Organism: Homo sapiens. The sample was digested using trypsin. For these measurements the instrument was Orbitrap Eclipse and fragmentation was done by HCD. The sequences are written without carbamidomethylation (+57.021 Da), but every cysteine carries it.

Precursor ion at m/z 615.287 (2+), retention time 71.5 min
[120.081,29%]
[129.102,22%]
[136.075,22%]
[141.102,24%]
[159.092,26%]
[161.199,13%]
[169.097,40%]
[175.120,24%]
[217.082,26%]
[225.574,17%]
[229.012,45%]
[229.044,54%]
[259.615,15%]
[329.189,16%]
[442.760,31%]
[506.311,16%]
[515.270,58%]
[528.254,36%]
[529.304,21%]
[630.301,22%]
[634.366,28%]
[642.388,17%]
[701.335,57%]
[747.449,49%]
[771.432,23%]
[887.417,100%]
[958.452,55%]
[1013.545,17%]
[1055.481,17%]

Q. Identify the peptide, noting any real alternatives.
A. SSPAWADWGPR
Probability correct: 0.99
Other possibilities: none

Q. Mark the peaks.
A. y1+ (175.120) | y3+ (329.189) | y4+ (515.270) | y5+ (630.301) | y6+ (701.335) | y7+ (887.417) | y8+ (958.452) | y9++ (528.254) | int. PA-CO (141.102) | int. PA (169.097) | imm. W (159.092)

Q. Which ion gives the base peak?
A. m/z 887.417 is y7+: the last 7 residues (WADWGPR), charge 1+.

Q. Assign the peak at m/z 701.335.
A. Ion y6+ is the peak at m/z 701.335: the last 6 residues (ADWGPR), charge 1+.